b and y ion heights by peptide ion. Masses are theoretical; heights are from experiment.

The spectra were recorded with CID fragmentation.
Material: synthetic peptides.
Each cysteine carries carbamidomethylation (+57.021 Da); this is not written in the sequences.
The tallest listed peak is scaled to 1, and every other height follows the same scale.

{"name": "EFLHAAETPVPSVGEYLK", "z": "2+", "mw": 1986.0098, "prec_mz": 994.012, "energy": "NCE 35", "msms": [[423.260, 0.03, "y3"], [527.261, 0.10, "b4"], [552.303, 0.02, "y4"], [598.298, 0.22, "b5"], [609.324, 0.15, "y5"], [669.336, 0.19, "b6"], [708.393, 0.04, "y6"], [795.425, 0.02, "y7"], [798.378, 0.34, "b7"], [799.415, 0.36, "y15^2"], [855.957, 0.13, "y16^2"], [864.417, 0.02, "b16^2"], [892.477, 0.84, "y8"], [899.426, 0.44, "b8"], [920.959, 0.06, "b17^2"], [929.491, 0.03, "y17^2"], [1088.599, 1.00, "y10"], [1095.547, 0.46, "b10"], [1189.646, 0.60, "y11"], [1192.600, 0.01, "b11"], [1279.632, 0.02, "b12"], [1318.689, 0.38, "y12"], [1378.700, 0.10, "b13"], [1389.726, 0.66, "y13"], [1435.722, 0.01, "b14"], [1460.763, 0.42, "y14"], [1564.764, 0.05, "b15"], [1597.822, 0.04, "y15"], [1727.828, 0.03, "b16"], [1840.912, 0.04, "b17"]]}

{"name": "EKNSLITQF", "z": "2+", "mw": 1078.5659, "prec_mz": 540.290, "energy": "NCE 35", "msms": [[166.086, 0.06, "y1"], [230.114, 0.32, "b4^2"], [258.145, 0.01, "b2"], [294.145, 0.13, "y2"], [343.198, 0.02, "b6^2"], [395.193, 1.00, "y3"], [457.751, 0.11, "b8^2"], [459.220, 0.02, "b4"], [508.277, 0.31, "y4"], [572.304, 0.12, "b5"], [621.361, 0.04, "y5"], [685.388, 0.43, "b6"], [708.393, 0.02, "y6"], [786.436, 0.08, "b7"], [822.436, 0.08, "y7"], [914.494, 0.09, "b8"]]}

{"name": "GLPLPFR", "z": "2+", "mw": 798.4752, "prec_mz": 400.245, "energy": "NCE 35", "msms": [[171.113, 0.04, "b2"], [315.192, 1.00, "y5^2"], [381.250, 0.03, "b4"], [419.240, 0.07, "y3"], [532.324, 0.01, "y4"], [629.377, 0.17, "y5"]]}

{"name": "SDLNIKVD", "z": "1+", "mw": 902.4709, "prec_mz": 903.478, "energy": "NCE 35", "msms": [[316.150, 0.01, "b3"], [361.208, 0.11, "y3"], [430.193, 0.09, "b4"], [474.292, 0.04, "y4"], [543.277, 0.39, "b5"], [588.335, 0.02, "y5"], [671.372, 0.08, "b6"], [701.419, 0.26, "y6"], [770.441, 1.00, "b7"]]}

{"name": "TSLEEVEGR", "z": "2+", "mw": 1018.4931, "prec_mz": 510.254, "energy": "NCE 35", "msms": [[175.119, 0.03, "y1"], [189.087, 0.14, "b2"], [232.140, 0.36, "y2"], [302.171, 0.06, "b3"], [359.672, 0.01, "y6^2"], [361.183, 0.54, "y3"], [416.214, 1.00, "y7^2"], [431.214, 0.34, "b4"], [460.251, 0.54, "y4"], [560.256, 0.27, "b5"], [589.294, 0.77, "y5"], [659.325, 0.27, "b6"], [718.337, 0.79, "y6"], [788.367, 0.25, "b7"], [831.421, 0.76, "y7"], [845.389, 0.03, "b8"]]}

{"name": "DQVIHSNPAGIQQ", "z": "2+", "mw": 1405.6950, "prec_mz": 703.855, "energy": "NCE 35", "msms": [[244.093, 0.03, "b2"], [275.135, 0.27, "y2"], [343.161, 0.05, "b3"], [388.219, 0.05, "y3"], [445.241, 0.14, "y4"], [446.220, 0.02, "b8^2"], [456.245, 0.02, "b4"], [510.249, 0.14, "b10^2"], [516.278, 0.03, "y5"], [566.791, 0.30, "b11^2"], [582.312, 0.04, "y11^2"], [593.304, 0.04, "b5"], [613.330, 0.58, "y6"], [630.820, 0.25, "b12^2"], [680.336, 0.02, "b6"], [727.373, 0.02, "y7"], [794.379, 0.56, "b7"], [814.405, 0.03, "y8"], [891.432, 0.04, "b8"], [951.464, 0.10, "y9"], [962.469, 0.46, "b9"], [1019.490, 0.24, "b10"], [1064.548, 0.05, "y10"], [1132.575, 1.00, "b11"], [1163.617, 0.04, "y11"], [1260.633, 0.28, "b12"]]}

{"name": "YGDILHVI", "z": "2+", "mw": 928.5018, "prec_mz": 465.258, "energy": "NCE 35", "msms": [[221.092, 0.42, "b2"], [231.170, 0.12, "y2"], [336.119, 0.65, "b3"], [350.177, 0.32, "b6^2"], [355.216, 0.01, "y6^2"], [368.229, 0.50, "y3"], [399.711, 0.56, "b7^2"], [449.203, 0.39, "b4"], [481.313, 1.00, "y4"], [562.287, 0.19, "b5"], [594.397, 0.42, "y5"], [699.346, 0.31, "b6"], [709.424, 1.00, "y6"], [766.446, 0.63, "y7"], [798.414, 0.44, "b7"]]}

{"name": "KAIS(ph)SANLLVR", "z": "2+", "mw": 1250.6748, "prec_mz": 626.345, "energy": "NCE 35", "msms": [[175.119, 0.02, "y1"], [200.139, 0.16, "b2"], [274.187, 0.30, "y2"], [284.131, 0.01, "b5^2"], [313.223, 0.26, "b3"], [319.649, 0.03, "b6^2"], [343.221, 0.06, "y6^2"], [387.271, 0.53, "y3"], [433.213, 0.08, "b8^2"], [470.237, 0.10, "y8^2"], [480.222, 0.19, "b4"], [500.355, 0.46, "y4"], [526.779, 0.17, "y9^2"], [539.289, 0.05, "b10^2"], [562.297, 0.36, "y10^2"], [567.254, 0.31, "b5"], [614.398, 0.61, "y5"], [638.291, 0.03, "b6"], [685.436, 0.43, "y6"], [752.334, 0.22, "b7"], [772.468, 1.00, "y7"], [865.418, 0.17, "b8"], [939.466, 0.61, "y8"], [978.502, 0.26, "b9"], [1052.550, 0.16, "y9"], [1077.570, 0.36, "b10"], [1123.587, 0.52, "y10"]]}

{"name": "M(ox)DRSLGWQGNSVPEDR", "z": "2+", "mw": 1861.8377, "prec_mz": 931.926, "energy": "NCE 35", "msms": [[516.241, 0.11, "y4"], [800.895, 1.00, "y14^2"], [1347.611, 0.11, "b12"], [1573.706, 0.06, "b14"], [1688.733, 0.22, "b15"]]}

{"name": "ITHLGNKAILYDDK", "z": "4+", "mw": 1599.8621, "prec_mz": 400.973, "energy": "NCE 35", "msms": [[147.113, 0.02, "y1"], [262.140, 0.23, "y2"], [270.619, 0.04, "y4^2"], [279.164, 0.04, "b8^3"], [316.859, 0.03, "b9^3"], [327.161, 0.03, "y5^2"], [352.198, 0.05, "b3"], [354.554, 0.09, "b10^3"], [377.167, 0.09, "y3"], [382.724, 0.05, "b7^2"], [383.703, 0.02, "y6^2"], [408.908, 0.02, "b11^3"], [417.231, 0.02, "y11^3"], [418.243, 0.05, "b8^2"], [419.221, 0.02, "y7^2"], [447.250, 0.34, "b12^3"], [462.917, 0.04, "y12^3"], [465.282, 0.01, "b4"], [474.785, 0.14, "b9^2"], [485.593, 0.04, "b13^3"], [496.600, 1.00, "y13^3"], [522.303, 0.02, "b5"], [531.327, 0.22, "b10^2"], [540.230, 0.18, "y4"], [568.801, 0.06, "y10^2"], [612.859, 0.04, "b11^2"], [625.343, 0.04, "y11^2"], [653.314, 0.05, "y5"], [670.372, 0.01, "b12^2"], [766.398, 0.01, "y6"], [835.478, 0.01, "b8"]]}